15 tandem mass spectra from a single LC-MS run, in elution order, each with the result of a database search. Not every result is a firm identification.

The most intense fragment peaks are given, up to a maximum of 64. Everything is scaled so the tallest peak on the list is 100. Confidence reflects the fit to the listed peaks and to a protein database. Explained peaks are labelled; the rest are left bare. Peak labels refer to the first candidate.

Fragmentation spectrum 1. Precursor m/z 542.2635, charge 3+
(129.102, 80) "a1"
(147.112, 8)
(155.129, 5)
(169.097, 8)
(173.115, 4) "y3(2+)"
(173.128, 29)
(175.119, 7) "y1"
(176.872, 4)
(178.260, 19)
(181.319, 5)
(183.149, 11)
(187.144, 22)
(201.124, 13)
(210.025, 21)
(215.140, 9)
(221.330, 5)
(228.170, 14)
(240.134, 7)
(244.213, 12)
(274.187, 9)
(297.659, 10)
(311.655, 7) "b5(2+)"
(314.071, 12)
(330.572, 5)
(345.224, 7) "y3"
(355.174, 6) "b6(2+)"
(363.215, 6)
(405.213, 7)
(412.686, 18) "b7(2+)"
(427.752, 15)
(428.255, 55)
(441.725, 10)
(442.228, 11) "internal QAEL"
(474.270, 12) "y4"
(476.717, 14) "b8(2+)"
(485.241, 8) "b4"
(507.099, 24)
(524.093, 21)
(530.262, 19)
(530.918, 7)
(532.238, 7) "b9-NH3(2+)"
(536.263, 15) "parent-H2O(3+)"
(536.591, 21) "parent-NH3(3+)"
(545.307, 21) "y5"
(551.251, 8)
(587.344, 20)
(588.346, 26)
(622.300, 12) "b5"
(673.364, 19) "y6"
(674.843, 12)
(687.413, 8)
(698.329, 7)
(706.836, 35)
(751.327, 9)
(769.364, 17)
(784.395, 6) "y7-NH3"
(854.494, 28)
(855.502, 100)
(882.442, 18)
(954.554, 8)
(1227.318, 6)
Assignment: [Carbamyl]-LRGDHSDQQAELGR
Reliability: likely, 80%
Alternative assignments: another sequence or form (unlikely, 20%)

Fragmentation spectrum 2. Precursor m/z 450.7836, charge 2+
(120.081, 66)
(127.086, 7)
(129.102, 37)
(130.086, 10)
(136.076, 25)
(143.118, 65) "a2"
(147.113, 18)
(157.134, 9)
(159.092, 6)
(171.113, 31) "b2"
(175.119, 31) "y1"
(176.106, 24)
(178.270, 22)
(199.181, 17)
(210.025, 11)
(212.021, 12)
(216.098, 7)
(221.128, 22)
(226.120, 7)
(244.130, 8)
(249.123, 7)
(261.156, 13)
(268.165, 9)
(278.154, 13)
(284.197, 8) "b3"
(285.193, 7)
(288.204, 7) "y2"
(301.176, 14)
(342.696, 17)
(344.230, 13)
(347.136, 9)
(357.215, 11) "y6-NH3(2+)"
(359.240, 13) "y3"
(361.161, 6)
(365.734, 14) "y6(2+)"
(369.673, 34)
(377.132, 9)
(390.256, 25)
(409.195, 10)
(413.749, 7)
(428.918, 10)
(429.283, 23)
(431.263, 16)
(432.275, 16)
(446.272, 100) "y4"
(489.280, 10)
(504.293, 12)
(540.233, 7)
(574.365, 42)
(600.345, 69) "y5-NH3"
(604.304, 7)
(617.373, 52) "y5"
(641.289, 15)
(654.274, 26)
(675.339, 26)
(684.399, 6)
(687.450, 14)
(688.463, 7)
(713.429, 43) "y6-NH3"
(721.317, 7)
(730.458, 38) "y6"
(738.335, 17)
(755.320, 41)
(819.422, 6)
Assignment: GLIK[Carbamyl]SAIR
Reliability: probable, 90%

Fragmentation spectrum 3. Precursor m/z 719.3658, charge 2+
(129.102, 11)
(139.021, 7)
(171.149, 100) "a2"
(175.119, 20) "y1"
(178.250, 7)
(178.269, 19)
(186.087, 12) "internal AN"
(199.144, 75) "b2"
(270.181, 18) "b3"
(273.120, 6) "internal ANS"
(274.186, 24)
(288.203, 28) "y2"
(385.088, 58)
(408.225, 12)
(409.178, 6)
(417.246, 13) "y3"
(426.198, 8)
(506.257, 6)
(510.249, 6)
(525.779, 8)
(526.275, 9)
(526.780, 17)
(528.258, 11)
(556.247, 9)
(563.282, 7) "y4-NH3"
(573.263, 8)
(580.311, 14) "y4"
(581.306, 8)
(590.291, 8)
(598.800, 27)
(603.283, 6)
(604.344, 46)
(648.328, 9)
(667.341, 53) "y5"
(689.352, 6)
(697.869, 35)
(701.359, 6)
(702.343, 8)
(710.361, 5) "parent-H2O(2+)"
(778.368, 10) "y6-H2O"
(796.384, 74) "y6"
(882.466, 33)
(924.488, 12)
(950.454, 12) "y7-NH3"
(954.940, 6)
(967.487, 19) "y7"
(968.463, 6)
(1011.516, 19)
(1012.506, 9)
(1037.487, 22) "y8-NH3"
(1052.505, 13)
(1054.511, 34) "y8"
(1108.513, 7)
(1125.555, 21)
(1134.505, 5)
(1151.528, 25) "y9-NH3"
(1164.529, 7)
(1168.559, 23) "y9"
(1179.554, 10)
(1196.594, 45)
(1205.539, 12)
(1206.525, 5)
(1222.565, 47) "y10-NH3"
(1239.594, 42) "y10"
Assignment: VVANSK[Carbamyl]ESYELR
Reliability: probable, 85%
Alternative assignments: another sequence or form (unlikely, 15%)

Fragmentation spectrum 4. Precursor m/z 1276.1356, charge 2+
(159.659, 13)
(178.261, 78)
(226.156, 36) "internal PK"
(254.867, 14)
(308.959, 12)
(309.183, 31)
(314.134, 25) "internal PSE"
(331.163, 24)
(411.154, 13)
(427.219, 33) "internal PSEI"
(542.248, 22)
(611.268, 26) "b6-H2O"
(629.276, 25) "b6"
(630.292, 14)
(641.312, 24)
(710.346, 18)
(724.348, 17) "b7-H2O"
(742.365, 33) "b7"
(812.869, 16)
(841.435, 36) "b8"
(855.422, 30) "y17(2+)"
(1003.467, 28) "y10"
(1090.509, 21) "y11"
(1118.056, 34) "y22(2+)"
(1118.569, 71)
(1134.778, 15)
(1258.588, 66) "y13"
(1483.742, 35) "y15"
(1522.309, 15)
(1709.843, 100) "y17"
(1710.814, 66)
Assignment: SIDPSEIVPEPKPASPGADETQGTK via the M+1 peak
Reliability: probable, 90%

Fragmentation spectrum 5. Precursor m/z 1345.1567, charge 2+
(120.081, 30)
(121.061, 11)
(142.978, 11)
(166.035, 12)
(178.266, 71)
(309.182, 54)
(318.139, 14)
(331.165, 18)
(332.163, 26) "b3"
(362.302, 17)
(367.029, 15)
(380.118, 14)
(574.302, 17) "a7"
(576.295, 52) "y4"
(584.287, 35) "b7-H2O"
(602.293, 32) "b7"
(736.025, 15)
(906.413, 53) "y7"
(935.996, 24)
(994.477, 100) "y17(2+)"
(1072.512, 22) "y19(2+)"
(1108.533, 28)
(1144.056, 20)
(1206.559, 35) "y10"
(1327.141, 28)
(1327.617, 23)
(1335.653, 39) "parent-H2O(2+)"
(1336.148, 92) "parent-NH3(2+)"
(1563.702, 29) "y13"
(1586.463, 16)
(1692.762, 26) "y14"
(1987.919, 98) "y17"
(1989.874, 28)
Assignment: SIMAAAGVPVVEGYHGKDQSDQC[Carbamidomethyl]LR via the M+1 peak
Reliability: probable, 90%

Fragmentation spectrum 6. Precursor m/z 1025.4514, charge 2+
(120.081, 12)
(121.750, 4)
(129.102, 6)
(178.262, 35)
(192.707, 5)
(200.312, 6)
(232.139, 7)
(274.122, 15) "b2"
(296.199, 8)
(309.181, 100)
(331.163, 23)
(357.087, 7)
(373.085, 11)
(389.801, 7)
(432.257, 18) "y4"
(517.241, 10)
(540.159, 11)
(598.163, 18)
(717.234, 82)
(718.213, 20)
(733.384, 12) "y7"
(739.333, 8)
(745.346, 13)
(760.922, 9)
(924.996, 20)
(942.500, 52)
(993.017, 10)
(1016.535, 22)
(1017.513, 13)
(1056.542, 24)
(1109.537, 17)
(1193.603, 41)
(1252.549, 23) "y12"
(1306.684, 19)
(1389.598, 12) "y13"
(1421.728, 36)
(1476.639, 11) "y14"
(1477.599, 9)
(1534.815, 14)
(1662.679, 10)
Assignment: IC[Carbamidomethyl]IGESHGSEMDVSDLGSR via the M+1 peak
Reliability: probable, 90%

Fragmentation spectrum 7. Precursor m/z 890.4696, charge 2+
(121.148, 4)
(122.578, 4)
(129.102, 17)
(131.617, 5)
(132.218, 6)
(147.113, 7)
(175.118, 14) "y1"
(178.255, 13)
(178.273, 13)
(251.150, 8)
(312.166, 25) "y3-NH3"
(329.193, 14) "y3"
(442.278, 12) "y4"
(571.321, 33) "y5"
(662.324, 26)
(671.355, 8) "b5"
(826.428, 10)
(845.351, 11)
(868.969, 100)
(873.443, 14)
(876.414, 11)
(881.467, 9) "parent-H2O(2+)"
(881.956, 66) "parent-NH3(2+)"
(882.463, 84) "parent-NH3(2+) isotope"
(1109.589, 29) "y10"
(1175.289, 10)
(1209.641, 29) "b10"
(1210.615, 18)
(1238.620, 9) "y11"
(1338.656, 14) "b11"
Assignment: [Carbamyl]-TQLREPVLNDELPGR
Reliability: possible, 40%
Alternative assignments: another sequence or form (possible, 60%)

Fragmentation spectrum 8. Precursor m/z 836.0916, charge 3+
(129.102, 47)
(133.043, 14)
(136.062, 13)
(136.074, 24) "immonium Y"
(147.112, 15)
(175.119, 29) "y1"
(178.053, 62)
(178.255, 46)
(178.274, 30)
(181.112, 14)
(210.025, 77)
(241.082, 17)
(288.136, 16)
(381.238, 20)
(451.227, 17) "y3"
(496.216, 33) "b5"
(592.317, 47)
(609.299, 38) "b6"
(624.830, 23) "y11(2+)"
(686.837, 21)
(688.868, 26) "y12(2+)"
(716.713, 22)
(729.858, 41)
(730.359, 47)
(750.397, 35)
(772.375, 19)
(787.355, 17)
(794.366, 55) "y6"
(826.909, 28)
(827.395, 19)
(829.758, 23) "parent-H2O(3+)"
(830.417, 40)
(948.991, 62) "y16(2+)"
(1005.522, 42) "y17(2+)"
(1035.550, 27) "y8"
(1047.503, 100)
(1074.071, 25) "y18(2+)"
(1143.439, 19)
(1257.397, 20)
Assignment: AADTHLIDYEKGGVLKVEDFER via the M+1 peak
Reliability: probable, 90%

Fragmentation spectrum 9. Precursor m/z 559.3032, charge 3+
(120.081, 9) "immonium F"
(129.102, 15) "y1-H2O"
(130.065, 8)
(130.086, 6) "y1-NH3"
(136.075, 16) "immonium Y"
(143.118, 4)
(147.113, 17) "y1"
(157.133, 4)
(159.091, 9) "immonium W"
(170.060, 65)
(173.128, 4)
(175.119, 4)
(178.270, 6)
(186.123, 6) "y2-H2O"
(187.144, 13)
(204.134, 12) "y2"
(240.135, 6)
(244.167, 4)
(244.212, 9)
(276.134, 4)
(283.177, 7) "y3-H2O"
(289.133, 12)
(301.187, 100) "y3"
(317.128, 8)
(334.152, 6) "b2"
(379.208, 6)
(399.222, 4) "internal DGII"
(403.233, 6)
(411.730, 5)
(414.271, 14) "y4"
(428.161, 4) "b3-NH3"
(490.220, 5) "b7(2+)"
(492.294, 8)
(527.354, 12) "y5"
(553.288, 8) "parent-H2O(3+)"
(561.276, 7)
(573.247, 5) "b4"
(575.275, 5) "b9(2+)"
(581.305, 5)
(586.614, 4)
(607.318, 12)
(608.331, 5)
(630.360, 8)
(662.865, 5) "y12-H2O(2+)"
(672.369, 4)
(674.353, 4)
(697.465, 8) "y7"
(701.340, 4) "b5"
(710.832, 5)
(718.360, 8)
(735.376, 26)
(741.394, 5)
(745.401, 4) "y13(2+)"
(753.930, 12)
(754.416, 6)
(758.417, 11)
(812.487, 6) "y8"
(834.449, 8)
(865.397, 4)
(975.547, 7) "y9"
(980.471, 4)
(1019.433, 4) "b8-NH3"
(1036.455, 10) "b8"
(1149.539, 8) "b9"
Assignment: WFQ[Ammonia-loss]QKYDGIILPGK
Reliability: unlikely, 35%
Alternative assignments: WFQQ[Ammonia-loss]KYDGIILPGK (unlikely, 5%); another sequence or form (possible, 60%)

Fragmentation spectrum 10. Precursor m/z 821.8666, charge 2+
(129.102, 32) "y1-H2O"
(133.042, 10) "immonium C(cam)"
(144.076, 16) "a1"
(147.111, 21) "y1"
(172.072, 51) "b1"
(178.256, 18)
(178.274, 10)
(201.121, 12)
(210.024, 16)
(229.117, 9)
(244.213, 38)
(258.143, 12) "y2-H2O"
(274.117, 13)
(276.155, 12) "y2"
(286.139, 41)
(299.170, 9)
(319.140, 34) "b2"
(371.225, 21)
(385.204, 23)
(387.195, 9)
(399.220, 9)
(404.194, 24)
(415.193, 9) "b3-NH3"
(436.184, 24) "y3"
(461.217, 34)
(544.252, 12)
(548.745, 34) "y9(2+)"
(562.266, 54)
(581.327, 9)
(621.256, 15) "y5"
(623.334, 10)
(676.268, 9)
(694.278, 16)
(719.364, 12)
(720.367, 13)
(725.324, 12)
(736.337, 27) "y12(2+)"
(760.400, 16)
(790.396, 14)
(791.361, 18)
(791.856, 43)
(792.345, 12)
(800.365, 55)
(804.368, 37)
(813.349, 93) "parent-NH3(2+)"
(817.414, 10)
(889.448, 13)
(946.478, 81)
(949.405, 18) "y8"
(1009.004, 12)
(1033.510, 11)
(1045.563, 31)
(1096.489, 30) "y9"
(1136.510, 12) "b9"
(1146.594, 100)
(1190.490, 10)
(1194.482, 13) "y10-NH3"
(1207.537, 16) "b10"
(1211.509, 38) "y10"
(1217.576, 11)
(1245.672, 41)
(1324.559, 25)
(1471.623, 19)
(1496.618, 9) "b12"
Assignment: [Carbamyl]-QFLDFGRDNAC[Carbamidomethyl]EK
Reliability: probable, 90%

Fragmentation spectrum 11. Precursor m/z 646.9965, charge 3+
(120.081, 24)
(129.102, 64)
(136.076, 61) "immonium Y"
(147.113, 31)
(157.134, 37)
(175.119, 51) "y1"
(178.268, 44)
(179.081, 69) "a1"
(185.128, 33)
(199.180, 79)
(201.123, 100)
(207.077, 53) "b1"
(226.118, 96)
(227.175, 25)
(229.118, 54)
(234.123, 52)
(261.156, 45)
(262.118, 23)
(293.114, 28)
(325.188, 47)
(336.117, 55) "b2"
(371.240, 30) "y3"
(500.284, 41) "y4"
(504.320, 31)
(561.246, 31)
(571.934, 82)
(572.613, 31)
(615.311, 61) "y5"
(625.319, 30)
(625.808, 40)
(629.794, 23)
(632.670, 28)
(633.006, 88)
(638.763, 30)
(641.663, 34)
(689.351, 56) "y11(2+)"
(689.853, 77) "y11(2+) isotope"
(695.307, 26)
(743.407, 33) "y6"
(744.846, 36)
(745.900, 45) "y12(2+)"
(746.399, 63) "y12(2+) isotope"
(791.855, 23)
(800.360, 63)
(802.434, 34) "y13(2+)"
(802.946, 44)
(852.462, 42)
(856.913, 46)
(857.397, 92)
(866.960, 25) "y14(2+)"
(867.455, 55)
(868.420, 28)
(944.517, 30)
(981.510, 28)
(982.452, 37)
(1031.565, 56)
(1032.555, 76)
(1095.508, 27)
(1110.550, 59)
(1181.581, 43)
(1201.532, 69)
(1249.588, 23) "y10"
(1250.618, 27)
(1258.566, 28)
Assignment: [Carbamyl]-YELIKYDVEKDEPVR
Reliability: probable, 90%

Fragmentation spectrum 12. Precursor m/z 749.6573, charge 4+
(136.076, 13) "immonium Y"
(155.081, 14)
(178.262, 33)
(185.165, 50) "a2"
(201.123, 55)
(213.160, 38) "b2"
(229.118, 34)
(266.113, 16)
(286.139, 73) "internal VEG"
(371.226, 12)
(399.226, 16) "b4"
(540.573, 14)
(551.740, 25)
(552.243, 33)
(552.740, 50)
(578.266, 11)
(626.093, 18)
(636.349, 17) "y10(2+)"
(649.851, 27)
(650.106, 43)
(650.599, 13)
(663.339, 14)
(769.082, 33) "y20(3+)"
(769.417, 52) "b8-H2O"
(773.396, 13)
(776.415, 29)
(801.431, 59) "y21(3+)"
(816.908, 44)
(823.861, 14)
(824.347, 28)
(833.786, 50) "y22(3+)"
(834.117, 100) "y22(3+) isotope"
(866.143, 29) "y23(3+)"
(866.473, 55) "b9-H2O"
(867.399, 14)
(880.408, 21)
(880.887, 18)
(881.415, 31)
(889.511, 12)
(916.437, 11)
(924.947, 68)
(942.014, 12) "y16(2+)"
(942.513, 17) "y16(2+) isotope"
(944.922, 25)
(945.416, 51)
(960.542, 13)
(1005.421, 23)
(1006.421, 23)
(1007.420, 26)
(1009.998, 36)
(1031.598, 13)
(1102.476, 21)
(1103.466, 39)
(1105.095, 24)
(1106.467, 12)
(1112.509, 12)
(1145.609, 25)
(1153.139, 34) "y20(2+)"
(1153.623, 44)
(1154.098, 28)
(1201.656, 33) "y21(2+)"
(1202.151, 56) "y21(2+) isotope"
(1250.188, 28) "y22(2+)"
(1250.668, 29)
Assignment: LVEGPPPPPEVPKTAVDHAKDYIQQLR via the M+1 peak
Reliability: likely, 80%
Alternative assignments: another sequence or form (unlikely, 20%)

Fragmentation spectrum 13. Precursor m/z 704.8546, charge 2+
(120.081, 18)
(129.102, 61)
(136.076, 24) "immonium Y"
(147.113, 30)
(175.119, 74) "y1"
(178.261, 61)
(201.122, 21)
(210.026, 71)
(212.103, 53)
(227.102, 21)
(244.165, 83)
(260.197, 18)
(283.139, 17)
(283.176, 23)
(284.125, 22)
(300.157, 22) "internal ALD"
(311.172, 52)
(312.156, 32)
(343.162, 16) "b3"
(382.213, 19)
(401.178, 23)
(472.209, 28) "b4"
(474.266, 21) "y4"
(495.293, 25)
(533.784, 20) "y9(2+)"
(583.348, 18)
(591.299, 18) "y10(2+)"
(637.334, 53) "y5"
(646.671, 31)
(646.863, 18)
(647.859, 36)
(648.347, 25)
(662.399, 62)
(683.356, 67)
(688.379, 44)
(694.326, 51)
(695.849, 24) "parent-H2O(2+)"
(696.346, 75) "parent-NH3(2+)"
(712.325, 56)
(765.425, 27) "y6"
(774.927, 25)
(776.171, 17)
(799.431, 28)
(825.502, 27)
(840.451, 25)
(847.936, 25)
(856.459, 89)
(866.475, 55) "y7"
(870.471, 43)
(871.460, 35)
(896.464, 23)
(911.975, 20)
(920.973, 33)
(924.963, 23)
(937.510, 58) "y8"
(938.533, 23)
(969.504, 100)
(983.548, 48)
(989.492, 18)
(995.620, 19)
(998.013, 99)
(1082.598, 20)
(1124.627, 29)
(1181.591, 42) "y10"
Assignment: [Carbamyl]-ALDEATKYALDR
Reliability: likely, 80%
Alternative assignments: another sequence or form (unlikely, 20%)

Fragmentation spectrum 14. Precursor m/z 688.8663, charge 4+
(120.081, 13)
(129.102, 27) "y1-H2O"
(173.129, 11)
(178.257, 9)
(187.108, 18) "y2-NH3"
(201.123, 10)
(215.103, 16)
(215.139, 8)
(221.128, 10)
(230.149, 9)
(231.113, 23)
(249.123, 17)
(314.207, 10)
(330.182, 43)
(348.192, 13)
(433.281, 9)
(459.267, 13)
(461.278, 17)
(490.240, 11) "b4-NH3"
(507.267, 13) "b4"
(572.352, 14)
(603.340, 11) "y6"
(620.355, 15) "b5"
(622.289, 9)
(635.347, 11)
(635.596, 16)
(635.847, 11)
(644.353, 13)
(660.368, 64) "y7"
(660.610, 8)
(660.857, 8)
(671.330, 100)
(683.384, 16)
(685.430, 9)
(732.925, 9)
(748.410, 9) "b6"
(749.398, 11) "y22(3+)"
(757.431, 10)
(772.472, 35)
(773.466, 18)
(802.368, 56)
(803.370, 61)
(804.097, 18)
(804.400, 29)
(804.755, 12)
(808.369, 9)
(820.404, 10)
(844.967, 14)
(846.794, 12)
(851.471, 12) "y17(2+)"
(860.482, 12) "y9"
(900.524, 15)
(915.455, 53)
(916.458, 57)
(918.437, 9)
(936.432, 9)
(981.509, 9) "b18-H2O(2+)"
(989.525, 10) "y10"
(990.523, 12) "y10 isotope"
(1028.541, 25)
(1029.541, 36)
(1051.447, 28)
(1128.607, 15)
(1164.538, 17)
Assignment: QHLQIQSSQ[Deamidated]SDLGKVIESLGATNLGK
Reliability: possible, 50%
Alternative assignments: QHLQIQ[Deamidated]SSQSDLGKVIESLGATNLGK (unlikely, 25%); QHLQIQSSQSDLGKVIESLGATNLGK via the M+1 peak (unlikely, 10%)

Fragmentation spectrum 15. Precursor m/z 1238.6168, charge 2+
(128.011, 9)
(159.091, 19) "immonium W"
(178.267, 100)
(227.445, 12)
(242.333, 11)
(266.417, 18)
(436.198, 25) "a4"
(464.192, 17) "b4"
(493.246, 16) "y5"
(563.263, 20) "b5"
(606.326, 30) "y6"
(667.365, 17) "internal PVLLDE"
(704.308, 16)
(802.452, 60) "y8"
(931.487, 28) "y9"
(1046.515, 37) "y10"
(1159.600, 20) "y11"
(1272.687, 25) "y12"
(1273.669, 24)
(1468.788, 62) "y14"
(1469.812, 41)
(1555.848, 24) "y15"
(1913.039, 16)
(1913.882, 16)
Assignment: YGGWVDQNSPVLLDEPVLGSMAK via the M+1 peak
Reliability: confident, 98%

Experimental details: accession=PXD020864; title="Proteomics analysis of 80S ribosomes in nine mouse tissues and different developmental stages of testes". Organism of origin: Mus musculus. Conditions of this sample: material: kidney; time: adult; extract: 80S ribosome (monosome) proteins. The proteins were cleaved with trypsin. Instrument: Orbitrap Fusion Lumos; fragmentation: HCD.